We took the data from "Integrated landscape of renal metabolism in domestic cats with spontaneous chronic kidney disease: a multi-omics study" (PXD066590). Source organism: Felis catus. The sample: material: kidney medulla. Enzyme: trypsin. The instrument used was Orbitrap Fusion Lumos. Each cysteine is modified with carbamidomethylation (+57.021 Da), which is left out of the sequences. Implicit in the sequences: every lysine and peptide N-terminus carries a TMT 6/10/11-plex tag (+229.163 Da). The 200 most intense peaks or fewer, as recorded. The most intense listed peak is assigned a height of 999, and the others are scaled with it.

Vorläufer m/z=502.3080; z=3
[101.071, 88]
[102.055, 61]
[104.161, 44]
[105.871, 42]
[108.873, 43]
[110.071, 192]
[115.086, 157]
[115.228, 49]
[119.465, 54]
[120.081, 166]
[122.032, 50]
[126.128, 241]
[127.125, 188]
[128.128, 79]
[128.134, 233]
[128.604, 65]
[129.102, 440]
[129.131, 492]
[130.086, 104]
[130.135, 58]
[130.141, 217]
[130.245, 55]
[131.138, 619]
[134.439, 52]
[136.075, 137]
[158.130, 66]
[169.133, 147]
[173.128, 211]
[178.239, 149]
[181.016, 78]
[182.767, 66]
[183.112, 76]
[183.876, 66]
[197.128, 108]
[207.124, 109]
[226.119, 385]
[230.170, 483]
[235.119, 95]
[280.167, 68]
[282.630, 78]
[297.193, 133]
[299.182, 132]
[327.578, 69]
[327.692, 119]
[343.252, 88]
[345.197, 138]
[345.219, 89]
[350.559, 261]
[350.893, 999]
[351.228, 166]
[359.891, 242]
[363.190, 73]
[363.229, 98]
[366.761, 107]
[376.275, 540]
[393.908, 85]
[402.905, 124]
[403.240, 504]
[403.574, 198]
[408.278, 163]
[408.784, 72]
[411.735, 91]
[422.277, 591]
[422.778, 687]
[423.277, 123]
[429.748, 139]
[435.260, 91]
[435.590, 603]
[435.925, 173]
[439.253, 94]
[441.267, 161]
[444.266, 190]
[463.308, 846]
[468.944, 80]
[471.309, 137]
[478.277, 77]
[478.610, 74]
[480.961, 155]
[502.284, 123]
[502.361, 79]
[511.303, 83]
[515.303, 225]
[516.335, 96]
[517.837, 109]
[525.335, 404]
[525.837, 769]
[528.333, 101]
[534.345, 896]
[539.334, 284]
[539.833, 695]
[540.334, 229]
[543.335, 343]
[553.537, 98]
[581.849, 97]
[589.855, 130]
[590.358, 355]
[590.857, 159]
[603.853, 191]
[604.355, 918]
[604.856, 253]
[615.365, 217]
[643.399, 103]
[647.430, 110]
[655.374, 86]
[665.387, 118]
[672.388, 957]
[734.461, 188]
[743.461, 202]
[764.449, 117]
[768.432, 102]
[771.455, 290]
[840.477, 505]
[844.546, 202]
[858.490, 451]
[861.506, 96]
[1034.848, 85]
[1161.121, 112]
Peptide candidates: {"LQGSGVSLASK": "99%"}
Chemical formula: C60[13C]8H119N15[15N]2O20; Monoisotopic mass: 1503.9026 Da; Precursor mass error: -0.3 ppm; Intensity explained: 33%; Bonds covered: 10 of 10; Protein: PDZ domain-containing protein (AHNAK, A0ABI8ARC1); Protein's organism: Felis catus; Order taken from the database: none
Annotation: 672.388: b5, 534.345: y3, 463.308: y2, 131.138: tag reporter, 376.275: y1, 840.477: b7-H2O, 129.131: tag reporter, 230.170: intact tag, 858.490: b7, 771.455: b6, 126.128: tag reporter, 128.134: tag reporter, 130.141: tag reporter, 615.365: b4, 743.461: a6, 127.125: tag reporter, 734.461: y5, 471.309: b2, 647.430: y4, 528.333: b3, 516.335: y3-H2O, 343.252: b1, 101.071: Q immonium, 511.303: b3-NH3, 128.128: tag reporter, 130.135: tag reporter